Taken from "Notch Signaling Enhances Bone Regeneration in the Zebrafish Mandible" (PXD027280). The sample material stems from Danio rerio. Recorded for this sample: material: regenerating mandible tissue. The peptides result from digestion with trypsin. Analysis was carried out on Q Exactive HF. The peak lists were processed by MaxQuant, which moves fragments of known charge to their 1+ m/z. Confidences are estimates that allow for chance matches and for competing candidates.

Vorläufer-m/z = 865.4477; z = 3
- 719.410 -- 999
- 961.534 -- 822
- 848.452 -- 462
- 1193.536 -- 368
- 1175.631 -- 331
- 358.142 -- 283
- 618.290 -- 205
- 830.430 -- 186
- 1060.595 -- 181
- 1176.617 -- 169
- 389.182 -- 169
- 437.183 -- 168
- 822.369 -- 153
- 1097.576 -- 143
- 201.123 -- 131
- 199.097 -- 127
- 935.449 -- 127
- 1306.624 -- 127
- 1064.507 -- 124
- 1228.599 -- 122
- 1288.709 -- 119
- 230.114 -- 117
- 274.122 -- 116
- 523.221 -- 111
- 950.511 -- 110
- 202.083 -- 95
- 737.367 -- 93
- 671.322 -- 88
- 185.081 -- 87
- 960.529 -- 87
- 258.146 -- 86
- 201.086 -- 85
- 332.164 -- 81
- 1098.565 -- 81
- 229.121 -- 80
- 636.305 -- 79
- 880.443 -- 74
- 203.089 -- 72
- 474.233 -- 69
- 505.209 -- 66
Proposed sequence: EVM(ox)FLGELEEILDVIEPTQFVK (99%)
Modifications: oxidation on M3
Monoisotopic mass: 2593.3237 Da
Error: -0.9 ppm
Bond coverage: 13 of 21
Measured neutral mass: 2593.321 Da
Fragment assignments: 201.123 a2, 229.121 b2, 230.114 TQ internal, 358.142 b3-18, 474.233 PTQF internal, 505.209 b4-18, 523.221 b4, 618.290 b5-18, 636.305 b5, 719.410 y6, 822.369 b7, 848.452 y7, 935.449 b8, 961.534 y8, 1060.595 y9, 1064.507 b9, 1175.631 y10, 1193.536 b10, 1288.709 y11, 1306.624 b11